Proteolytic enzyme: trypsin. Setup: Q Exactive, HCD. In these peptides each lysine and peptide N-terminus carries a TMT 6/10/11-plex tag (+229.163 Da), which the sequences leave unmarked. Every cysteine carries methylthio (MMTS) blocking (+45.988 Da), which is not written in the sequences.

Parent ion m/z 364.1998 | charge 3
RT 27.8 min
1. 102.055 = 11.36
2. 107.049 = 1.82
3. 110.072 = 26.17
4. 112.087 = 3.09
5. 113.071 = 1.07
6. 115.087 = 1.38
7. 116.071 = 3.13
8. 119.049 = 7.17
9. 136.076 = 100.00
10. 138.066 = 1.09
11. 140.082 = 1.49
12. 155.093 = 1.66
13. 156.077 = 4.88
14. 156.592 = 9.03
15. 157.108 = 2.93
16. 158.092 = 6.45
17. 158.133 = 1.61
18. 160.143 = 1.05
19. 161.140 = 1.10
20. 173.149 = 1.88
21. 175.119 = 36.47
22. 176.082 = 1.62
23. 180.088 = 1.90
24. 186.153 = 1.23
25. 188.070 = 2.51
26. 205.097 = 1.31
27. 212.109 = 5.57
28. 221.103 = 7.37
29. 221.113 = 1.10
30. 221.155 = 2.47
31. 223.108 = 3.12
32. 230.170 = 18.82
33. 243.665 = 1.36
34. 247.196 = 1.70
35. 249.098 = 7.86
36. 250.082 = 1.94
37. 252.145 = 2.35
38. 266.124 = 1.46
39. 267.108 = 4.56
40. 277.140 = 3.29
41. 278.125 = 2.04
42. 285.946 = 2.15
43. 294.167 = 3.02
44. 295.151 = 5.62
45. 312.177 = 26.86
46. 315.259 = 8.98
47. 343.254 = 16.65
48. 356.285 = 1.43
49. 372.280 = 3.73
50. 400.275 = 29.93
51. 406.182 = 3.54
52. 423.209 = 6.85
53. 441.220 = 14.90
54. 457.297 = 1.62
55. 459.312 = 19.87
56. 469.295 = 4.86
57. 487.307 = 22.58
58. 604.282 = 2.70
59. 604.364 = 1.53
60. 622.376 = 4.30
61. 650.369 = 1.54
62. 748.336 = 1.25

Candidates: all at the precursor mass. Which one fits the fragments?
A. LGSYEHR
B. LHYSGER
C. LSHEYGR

Answer: A

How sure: firm
Marked peaks: y1 at 175.119; y2 at 312.177; y2²⁺ at 156.592; y3 at 441.220; y3²⁺ at 221.113; y4 at 604.282; y6 at 748.336; b1 at 343.254; b2 at 400.275; b3 at 487.307; b4 at 650.369; y1-H2O at 157.108; y1-NH3 at 158.092; y2-H2O at 294.167; y2-NH3 at 295.151; y3-H2O at 423.209; y3-H2O²⁺ at 212.109; b3-H2O at 469.295; a1 at 315.259; a2 at 372.280; a3 at 459.312; a4 at 622.376; EH-H2O internal at 249.098; EH internal at 267.108; imm E at 102.055; imm H at 110.072; imm R-NH3 at 112.087; imm Y at 136.076; whole tag at 230.170